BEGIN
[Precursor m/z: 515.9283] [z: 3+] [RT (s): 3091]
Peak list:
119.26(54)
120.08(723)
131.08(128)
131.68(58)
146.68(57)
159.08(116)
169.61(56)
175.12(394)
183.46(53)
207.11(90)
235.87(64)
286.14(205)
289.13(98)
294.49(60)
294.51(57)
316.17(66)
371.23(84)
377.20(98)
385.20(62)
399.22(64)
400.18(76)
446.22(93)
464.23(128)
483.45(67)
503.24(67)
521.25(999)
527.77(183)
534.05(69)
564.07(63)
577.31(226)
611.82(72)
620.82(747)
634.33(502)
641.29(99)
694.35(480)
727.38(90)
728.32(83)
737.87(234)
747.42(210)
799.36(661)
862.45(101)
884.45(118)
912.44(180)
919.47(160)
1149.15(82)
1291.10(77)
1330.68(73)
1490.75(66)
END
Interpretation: none found
Measured neutral mass: 1544.763 Da

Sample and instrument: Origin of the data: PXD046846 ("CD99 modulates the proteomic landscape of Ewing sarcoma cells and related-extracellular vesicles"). The analysed material came from Homo sapiens. Experimental condition: strain: TC-71; material: extracellular vesicles from cell culture medium; health: Ewing sarcoma; medium: IMDM with 10% vesicle-depleted fetal bovine serum; time: 24 h conditioning; extract: RIPA lysate, tryptic digest. The proteins had been digested by trypsin. Recorded on Q Exactive.